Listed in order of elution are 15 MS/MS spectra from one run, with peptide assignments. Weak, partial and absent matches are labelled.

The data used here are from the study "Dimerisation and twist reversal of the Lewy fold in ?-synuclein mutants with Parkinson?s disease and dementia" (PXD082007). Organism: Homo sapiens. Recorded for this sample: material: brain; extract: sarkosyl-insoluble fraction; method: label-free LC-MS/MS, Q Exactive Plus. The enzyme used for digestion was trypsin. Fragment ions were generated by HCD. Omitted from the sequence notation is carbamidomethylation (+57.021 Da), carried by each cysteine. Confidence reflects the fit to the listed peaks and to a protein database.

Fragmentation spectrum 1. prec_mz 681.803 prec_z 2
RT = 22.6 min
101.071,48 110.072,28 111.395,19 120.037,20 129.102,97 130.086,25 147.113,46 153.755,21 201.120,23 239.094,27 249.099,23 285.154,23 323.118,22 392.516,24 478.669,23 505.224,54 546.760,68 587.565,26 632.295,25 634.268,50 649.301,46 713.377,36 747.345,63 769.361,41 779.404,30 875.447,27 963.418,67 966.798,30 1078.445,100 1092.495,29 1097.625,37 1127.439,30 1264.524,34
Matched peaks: 147.11 -> y1 +K | 505.22 -> y4 +N(+0.98)QD | 634.27 -> y5 +E | 747.35 -> y6 +L | 963.42 -> y8 +SE | 1078.45 -> y9 +D | 285.15 -> b3 +VGQ | 130.09 -> y1-NH3 | 129.10 -> a2 | 101.07 -> Q immonium
Best candidate: VGQDSELEN(+0.98)QDK
Chance of being right: 75%
Other candidates: VGQDSELENQ(+0.98)DK, 20%

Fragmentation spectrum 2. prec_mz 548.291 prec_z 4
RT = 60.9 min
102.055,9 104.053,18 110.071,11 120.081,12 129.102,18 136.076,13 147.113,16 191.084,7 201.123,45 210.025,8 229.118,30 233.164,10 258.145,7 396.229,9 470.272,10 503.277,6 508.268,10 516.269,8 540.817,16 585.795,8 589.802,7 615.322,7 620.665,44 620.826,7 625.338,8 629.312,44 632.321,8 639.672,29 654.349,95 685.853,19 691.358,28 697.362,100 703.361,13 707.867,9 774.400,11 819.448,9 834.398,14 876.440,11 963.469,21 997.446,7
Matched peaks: 147.11 -> y1 +K | 503.28 -> y4 +DLQ | 632.32 -> y5 +E | 703.36 -> y6 +A | 774.40 -> y7 +A | 470.27 -> b4 | 540.82 -> b9++ | 620.83 -> b10++ +C | 707.87 -> b12++ +SS | 129.10 -> y1-H2O | 258.15 -> y2-NH3 | 102.06 -> E immonium
Best candidate: RELAVVRQQCSSAAEDLQK picked at isotope +2
Chance of being right: 90%
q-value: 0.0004

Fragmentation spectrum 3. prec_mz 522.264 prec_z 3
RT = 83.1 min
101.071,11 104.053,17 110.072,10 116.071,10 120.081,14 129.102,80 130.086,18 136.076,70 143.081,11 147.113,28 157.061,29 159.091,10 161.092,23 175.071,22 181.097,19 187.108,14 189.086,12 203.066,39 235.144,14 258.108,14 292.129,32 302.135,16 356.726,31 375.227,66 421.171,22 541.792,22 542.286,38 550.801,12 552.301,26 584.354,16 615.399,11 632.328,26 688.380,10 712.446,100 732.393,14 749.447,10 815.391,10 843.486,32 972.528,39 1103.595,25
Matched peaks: 147.11 -> y1 +K | 615.40 -> y5 | 712.45 -> y6 +P | 356.73 -> y6++ | 843.49 -> y7 +M | 972.53 -> y8 +E | 550.80 -> y9++ +Q | 632.33 -> y10++ +Y | 203.07 -> b2 +SD | 302.14 -> b3 +V | 129.10 -> y1-H2O | 130.09 -> y1-NH3 | 541.79 -> y9-H2O++ | 542.29 -> y9-NH3++ | 175.07 -> a2 | 258.11 -> int QE | 292.13 -> int YQ | 421.17 -> int YQE | 101.07 -> Q immonium | 104.05 -> M immonium | 136.08 -> Y immonium
Best candidate: SDVYQEMPAQLRK
Chance of being right: 99%
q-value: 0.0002
Termini: one end was not made by the enzyme

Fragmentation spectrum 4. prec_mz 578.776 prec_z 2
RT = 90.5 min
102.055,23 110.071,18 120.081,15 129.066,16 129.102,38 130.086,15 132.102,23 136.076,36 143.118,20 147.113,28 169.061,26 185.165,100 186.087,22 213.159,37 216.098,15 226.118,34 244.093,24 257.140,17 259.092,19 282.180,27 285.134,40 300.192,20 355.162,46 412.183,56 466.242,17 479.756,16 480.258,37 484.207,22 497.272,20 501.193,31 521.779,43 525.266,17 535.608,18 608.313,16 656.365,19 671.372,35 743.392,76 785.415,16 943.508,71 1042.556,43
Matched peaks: 132.10 -> y1 +L | 656.37 -> y6 | 244.09 -> b2 +NE | 501.19 -> b5 +EGA | 216.10 -> a2 | 102.06 -> E immonium
Best candidate: NEEGAPQEGIL
Chance of being right: 55%
Other candidates: another sequence or form, 45%

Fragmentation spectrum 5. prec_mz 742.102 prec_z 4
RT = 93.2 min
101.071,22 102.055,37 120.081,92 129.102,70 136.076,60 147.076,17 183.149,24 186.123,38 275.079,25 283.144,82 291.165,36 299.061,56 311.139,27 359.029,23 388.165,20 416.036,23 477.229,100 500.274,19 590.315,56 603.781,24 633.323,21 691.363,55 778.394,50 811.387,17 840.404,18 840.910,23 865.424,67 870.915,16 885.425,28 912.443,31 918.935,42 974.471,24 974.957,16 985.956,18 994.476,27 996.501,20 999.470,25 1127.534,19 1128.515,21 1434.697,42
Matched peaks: 291.17 -> y3 +GSK | 477.23 -> y5 +GE | 590.32 -> y6 +L | 691.36 -> y7 +T | 778.39 -> y8 +S | 865.42 -> y9 +S | 994.48 -> y10 +E | 1434.70 -> y14 | 918.94 -> y18++ | 311.14 -> b2 +FY | 811.39 -> b6 | 912.44 -> b7 +T | 999.47 -> b8 +S | 1127.53 -> b9 +Q | 129.10 -> y1-H2O | 603.78 -> y12-H2O++ | 1128.52 -> b20-NH3++ | 283.14 -> a2 | 186.12 -> int GK | 275.08 -> int GCG | 101.07 -> Q immonium | 102.06 -> E immonium | 120.08 -> F immonium | 136.08 -> Y immonium
Best candidate: FYLRACTSQGCGKPITEESSTLGEGSK picked at isotope +2
Chance of being right: 60%
Other candidates: FYLRACTSQ(+0.98)GCGKPITEESSTLGEGSK picked at isotope +1, 40%

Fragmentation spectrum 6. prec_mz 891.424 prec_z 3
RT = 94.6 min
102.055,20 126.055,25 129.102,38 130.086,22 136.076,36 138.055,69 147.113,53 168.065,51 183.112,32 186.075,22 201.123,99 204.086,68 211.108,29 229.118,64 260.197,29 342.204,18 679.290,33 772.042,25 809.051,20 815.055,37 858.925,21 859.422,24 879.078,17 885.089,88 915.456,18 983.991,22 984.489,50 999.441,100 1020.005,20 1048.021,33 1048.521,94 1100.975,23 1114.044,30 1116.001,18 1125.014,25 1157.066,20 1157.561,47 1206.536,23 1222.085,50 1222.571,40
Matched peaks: 147.11 -> y1 +K | 260.20 -> y2 +I | 859.42 -> y14++ | 984.49 -> y16++ +HL | 1020.01 -> y17++ +A | 1048.52 -> y18++ +G | 1114.04 -> y19++ +M | 1157.56 -> y20++ +S | 772.04 -> y20+++ | 1222.09 -> y21++ +E | 815.06 -> y21+++ | 229.12 -> b2 +EV | 1125.01 -> b20++ | 1206.54 -> b21++ +Y | 129.10 -> y1-H2O | 130.09 -> y1-NH3 | 211.11 -> b2-H2O | 999.44 -> b18-NH3++ | 1116.00 -> b20-H2O++ | 102.06 -> a1 | 201.12 -> a2 | 885.09 -> prec-H2O+++ | 136.08 -> Y immonium
Best candidate: EVESMGAHLN(+0.98)AYSTREHTAYYIK picked at isotope +1
Chance of being right: 55%
Other candidates: EVESMGAHLNAYSTREHTAYYIK picked at isotope +2, 35%

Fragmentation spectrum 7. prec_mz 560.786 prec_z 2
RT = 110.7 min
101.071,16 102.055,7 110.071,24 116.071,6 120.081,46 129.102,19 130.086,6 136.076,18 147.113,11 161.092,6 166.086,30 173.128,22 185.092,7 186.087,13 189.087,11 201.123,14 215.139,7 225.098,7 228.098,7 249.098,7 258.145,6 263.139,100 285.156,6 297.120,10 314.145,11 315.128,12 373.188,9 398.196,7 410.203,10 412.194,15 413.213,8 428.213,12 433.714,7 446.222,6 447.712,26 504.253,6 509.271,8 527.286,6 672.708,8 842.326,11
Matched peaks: 166.09 -> y1 +F | 263.14 -> y2 +P | 189.09 -> b2 +ST | 446.22 -> b5 +GSI | 373.19 -> y3-H2O | 228.10 -> b3-H2O | 315.13 -> b4-H2O | 428.21 -> b5-H2O | 527.29 -> b6-H2O | 161.09 -> a2 | 173.13 -> int SI-CO | 186.09 -> int GQ | 201.12 -> int SI | 258.15 -> int GSI | 285.16 -> int VGQ | 314.15 -> int GQQ | 413.21 -> int VGQQ | 101.07 -> Q immonium | 120.08 -> F immonium
Best candidate: STGSIVGQQPF
Chance of being right: 85%
Other candidates: another sequence or form, 15%
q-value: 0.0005
Termini: one end was not made by the enzyme

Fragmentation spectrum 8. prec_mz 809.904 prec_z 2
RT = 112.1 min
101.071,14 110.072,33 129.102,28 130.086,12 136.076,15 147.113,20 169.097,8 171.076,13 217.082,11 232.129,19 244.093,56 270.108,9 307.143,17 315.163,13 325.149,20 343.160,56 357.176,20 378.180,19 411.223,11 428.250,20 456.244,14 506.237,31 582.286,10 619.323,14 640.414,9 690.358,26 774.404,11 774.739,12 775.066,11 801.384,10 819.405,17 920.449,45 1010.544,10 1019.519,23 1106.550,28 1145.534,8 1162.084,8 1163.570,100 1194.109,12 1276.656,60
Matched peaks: 147.11 -> y1 +K | 307.14 -> y2 +C | 378.18 -> y3 +A | 506.24 -> y4 +Q | 619.32 -> y5 +I | 690.36 -> y6 +A | 819.41 -> y7 +E | 920.45 -> y8 +T | 1019.52 -> y9 +V | 1106.55 -> y10 +S | 1163.57 -> y11 +G | 582.29 -> y11++ | 1276.66 -> y12 +I | 343.16 -> b3 +VN(+0.98)Q | 456.24 -> b4 +I | 129.10 -> y1-H2O | 130.09 -> y1-NH3 | 325.15 -> b3-H2O | 315.16 -> a3 | 428.25 -> a4 | 244.09 -> int N(+0.98)Q | 357.18 -> int N(+0.98)QI | 101.07 -> Q immonium
Best candidate: VN(+0.98)QIGSVTEAIQACK
Chance of being right: 98%

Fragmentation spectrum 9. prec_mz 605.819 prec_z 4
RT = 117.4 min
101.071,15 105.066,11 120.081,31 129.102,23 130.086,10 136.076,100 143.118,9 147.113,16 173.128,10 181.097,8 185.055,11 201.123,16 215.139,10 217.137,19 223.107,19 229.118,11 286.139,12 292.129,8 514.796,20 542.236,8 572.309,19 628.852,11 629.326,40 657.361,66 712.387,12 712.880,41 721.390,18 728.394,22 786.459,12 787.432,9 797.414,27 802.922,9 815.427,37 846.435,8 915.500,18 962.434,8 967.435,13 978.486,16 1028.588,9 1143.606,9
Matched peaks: 147.11 -> y1 +K | 786.46 -> y6 | 915.50 -> y7 +E | 1028.59 -> y8 +I | 514.80 -> y8++ | 1143.61 -> y9 +D | 572.31 -> y9++ | 628.85 -> y10++ +L | 657.36 -> y11++ +G | 721.39 -> y12++ +Q | 802.92 -> y13++ +Y | 846.44 -> y14++ +S | 629.33 -> b5 | 728.39 -> b6 +V | 815.43 -> b7 +S | 978.49 -> b8 +Y | 129.10 -> y1-H2O | 130.09 -> y1-NH3 | 712.39 -> y12-H2O++ | 712.88 -> y12-NH3++ | 797.41 -> b7-H2O | 787.43 -> a7 | 201.12 -> int EV-CO | 229.12 -> int EV | 286.14 -> int GLD | 292.13 -> int YQ | 101.07 -> Q immonium | 136.08 -> Y immonium
Best candidate: TERLEVSYQGLDIENQRLQK picked at isotope +1
Chance of being right: 99%
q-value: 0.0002

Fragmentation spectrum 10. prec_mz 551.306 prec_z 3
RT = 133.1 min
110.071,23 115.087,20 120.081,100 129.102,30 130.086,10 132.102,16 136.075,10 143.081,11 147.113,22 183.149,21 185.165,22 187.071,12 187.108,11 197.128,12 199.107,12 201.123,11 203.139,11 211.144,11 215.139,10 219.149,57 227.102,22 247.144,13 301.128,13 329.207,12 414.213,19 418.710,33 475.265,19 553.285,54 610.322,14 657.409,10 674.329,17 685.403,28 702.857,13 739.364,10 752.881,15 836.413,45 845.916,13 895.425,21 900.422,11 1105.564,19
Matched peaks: 147.11 -> y1 +K | 610.32 -> y5 | 739.36 -> y6 +E | 836.41 -> y7 +P | 418.71 -> y7++ | 247.14 -> b4++ | 129.10 -> y1-H2O | 130.09 -> y1-NH3 | 475.27 -> b4-H2O | 685.40 -> b6-H2O | 215.14 -> a2 | 110.07 -> H immonium | 120.08 -> F immonium
Best candidate: ELLHPIIPEQSTFK
Chance of being right: 90%
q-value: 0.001
Termini: one end was not made by the enzyme

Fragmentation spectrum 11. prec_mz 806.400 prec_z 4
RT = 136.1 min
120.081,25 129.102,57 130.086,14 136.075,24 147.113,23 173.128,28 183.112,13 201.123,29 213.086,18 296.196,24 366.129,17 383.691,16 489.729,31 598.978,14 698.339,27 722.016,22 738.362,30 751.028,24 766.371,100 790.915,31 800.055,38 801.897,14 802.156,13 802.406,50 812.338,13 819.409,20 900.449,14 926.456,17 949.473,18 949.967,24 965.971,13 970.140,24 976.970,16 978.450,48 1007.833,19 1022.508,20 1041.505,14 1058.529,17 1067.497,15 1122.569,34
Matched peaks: 147.11 -> y1 +K | 766.37 -> y7 | 383.69 -> y7++ | 978.45 -> y9 +PD | 489.73 -> y9++ | 926.46 -> y25+++ | 970.14 -> y26+++ +M | 1007.83 -> y27+++ +L | 1041.51 -> y28+++ +T | 201.12 -> b2 +VT | 949.47 -> b17++ | 1058.53 -> b19++ +AF | 1122.57 -> b20++ +K | 819.41 -> b22+++ +PD | 129.10 -> y1-H2O | 130.09 -> y1-NH3 | 183.11 -> b2-H2O | 296.20 -> b3-H2O | 173.13 -> a2 | 801.90 -> prec-NH3++++ | 213.09 -> int PD | 120.08 -> F immonium | 949.97 -> b17++ M+1
Best candidate: VTLMLMDQGSSRRHLGDAFKPDPNSSSFK picked at isotope +1
Chance of being right: 90%
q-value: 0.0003

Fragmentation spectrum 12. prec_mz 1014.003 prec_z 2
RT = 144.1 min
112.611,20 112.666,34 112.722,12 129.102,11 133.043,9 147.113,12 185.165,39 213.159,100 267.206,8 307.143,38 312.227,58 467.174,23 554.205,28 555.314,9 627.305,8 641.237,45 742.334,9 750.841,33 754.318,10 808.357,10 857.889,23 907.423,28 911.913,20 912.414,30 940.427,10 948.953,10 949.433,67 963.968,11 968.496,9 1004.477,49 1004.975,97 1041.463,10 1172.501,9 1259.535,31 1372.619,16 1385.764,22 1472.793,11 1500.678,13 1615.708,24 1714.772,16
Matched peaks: 147.11 -> y1 +K | 307.14 -> y2 +C | 467.17 -> y3 +C | 554.21 -> y4 +S | 641.24 -> y5 +S | 754.32 -> y6 +L | 1041.46 -> y8 +RM | 1172.50 -> y9 +M | 1259.54 -> y10 +S | 1372.62 -> y11 +L | 1500.68 -> y12 +Q | 750.84 -> y12++ | 1615.71 -> y13 +D | 808.36 -> y13++ | 1714.77 -> y14 +V | 857.89 -> y14++ | 907.42 -> y15++ +V | 963.97 -> y16++ +L | 213.16 -> b2 +VL | 312.23 -> b3 +V | 1385.76 -> b12 | 1472.79 -> b13 +S | 129.10 -> y1-H2O | 742.33 -> y12-NH3++ | 185.17 -> a2 | 133.04 -> C(cam) immonium
Best candidate: VLVVDQLSMRMLSSCCK picked at isotope +1
Chance of being right: 99%
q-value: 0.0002

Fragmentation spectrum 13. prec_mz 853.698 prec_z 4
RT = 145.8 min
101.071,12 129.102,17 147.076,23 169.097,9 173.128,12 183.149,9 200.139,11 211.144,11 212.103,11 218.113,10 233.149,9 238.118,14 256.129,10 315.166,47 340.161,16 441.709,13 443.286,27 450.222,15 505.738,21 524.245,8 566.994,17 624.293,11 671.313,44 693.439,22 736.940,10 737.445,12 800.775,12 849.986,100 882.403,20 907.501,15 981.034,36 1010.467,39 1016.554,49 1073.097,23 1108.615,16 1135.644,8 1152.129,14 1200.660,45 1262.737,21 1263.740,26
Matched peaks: 736.94 -> y14++ | 849.99 -> y16++ +PE | 566.99 -> y16+++ | 907.50 -> y17++ +D | 981.03 -> y18++ +F | 1016.55 -> y19++ +A | 1073.10 -> y20++ +L | 1108.62 -> y21++ +A | 1152.13 -> y22++ +S | 1200.66 -> y23++ +P | 800.78 -> y23+++ | 524.25 -> b5 | 671.31 -> b6 +F | 882.40 -> b8 +PN | 441.71 -> b8++ | 1010.47 -> b9 +Q | 505.74 -> b9++ | 129.10 -> y1-H2O | 624.29 -> b12-H2O++ | 173.13 -> a2 | 212.10 -> int PN | 238.12 -> int PSA-H2O | 256.13 -> int PSA | 315.17 -> int SGAV | 340.16 -> int PNQ | 101.07 -> Q immonium | 737.45 -> y14++ M+1
Best candidate: TVEHGFPNQPSALAFDPELRIMAIGTRSGAVK picked at isotope +2
Chance of being right: 90%
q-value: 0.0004

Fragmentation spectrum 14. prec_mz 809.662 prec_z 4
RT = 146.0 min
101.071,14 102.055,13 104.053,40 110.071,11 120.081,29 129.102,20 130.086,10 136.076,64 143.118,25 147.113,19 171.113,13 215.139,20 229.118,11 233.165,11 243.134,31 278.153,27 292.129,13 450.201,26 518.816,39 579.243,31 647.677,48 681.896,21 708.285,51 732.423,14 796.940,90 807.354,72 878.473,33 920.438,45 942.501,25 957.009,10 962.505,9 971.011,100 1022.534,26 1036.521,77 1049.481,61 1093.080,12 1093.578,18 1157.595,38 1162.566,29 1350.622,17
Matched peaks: 147.11 -> y1 +K | 278.15 -> y2 +M | 450.20 -> y4 +GD | 579.24 -> y5 +E | 708.29 -> y6 +E | 807.35 -> y7 +V | 920.44 -> y8 +I | 1049.48 -> y9 +E | 1162.57 -> y10 +I | 1350.62 -> y12 +GM | 518.82 -> b9++ | 681.90 -> b12++ +PTQ | 732.42 -> b13++ +T | 796.94 -> b14++ +E | 878.47 -> b15++ +Y | 942.50 -> b16++ +Q | 971.01 -> b17++ +G | 647.68 -> b17+++ | 1093.08 -> b19++ +MI | 1157.60 -> b20++ +E | 129.10 -> y1-H2O | 130.09 -> y1-NH3 | 962.51 -> b17-NH3++ | 215.14 -> int IE-CO | 229.12 -> int VE | 243.13 -> int IE | 292.13 -> int YQ | 101.07 -> Q immonium | 102.06 -> E immonium | 104.05 -> M immonium | 136.08 -> Y immonium | 1093.58 -> b19++ M+1
Best candidate: VIRPLRSVDPTQTEYQGMIEIVEEGDMK picked at isotope +2
Chance of being right: 99%
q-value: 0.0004

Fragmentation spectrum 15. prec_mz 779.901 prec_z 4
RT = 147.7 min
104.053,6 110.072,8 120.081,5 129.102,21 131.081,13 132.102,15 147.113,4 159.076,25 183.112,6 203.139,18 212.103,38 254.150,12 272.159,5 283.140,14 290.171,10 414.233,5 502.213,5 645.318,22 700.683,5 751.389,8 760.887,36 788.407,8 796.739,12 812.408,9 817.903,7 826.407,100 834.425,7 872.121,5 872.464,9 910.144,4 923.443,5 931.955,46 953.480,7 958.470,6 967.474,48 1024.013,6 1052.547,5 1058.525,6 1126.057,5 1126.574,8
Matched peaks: 147.11 -> y1 +K | 1052.55 -> y17++ | 1126.06 -> y18++ +F | 796.74 -> y19+++ +H | 834.43 -> y20+++ +L | 872.12 -> y21+++ +I | 502.21 -> b5 | 129.10 -> y1-H2O | 110.07 -> H immonium | 120.08 -> F immonium | 872.46 -> y21+++ M+1
Best candidate: DGSELILHFVTQCNTRLTRVLEEEQK picked at isotope +1
Chance of being right: 60%
Other candidates: another sequence or form, 40%